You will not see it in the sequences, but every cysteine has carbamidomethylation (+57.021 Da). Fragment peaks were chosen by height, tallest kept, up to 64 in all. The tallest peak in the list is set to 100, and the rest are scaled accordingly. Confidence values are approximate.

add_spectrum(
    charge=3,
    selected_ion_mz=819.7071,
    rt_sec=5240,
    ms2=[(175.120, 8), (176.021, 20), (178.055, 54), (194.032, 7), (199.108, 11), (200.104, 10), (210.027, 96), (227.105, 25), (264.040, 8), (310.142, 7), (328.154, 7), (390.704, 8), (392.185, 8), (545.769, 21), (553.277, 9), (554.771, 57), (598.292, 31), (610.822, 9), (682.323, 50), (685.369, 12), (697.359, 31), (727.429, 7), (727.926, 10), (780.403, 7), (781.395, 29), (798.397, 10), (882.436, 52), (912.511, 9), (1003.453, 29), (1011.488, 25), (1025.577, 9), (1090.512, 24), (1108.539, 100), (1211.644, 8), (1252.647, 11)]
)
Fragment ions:
| m/z | ion |
|---|---|
| 175.120 | y1 |
| 553.277 | y4 |
| 682.323 | y5 |
| 781.395 | y6 |
| 882.436 | y7 |
| 1011.488 | y8 |
| 1108.539 | y9 |
| 554.771 | y9^2 |
| 598.292 | b6 |
| 697.359 | b7 |
| 798.397 | b8 |
| 1090.512 | b10 |
| 545.769 | y9-18^2 |
| 780.403 | b8-18 |
| 199.108 | internal-PE-28 |
| 227.105 | internal-PE |
| 310.142 | internal-PET-18 |
| 328.154 | internal-PET |
Possible peptides:
#1 PLSDGQVTYEDGSPETVEQYSR (99%)
Mods: none; Calculated monoisotopic mass: 2456.0979 Da; Error: +0.6 ppm; Explained intensity: 62%; Bonds covered: 11 of 21; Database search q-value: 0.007

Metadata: Proteins were cut into peptides with trypsin. Data acquired on Q Exactive.